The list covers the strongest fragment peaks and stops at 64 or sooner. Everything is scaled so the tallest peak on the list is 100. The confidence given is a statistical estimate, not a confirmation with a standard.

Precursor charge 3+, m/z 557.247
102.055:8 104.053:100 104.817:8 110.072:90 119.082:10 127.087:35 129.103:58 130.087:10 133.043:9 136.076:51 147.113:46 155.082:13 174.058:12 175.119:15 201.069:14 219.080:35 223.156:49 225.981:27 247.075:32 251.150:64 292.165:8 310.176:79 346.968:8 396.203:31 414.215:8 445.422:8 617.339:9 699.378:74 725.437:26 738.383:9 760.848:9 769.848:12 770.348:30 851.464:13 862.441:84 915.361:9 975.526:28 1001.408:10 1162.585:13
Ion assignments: 147.113 = y1; 310.176 = y2; 738.383 = y6; 851.464 = y7; 1162.585 = y10; 769.848 = y13 2+; 247.075 = b2; 129.103 = y1-H2O; 130.087 = y1-NH3; 292.165 = y2-H2O; 760.848 = y13-H2O 2+; 219.080 = a2; 223.156 = internal HL-CO; 251.150 = internal HL; 104.053 = imm(M); 110.072 = imm(H); 133.043 = imm(C(cam)); 136.076 = imm(Y)
Interpretation: MDTC[+57.0215]SSHLNNSIYK
Match confidence: 99%
Share of listed intensity explained: 59%
Backbone bonds with an ion: 7 of 13
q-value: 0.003
Organism: Mus musculus
Order not shown by the fragments: T3-C4, S5-H7, N9-I12

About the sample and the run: Organism(s): Mus musculus. The sample was digested using trypsin. Fragmentation by HCD.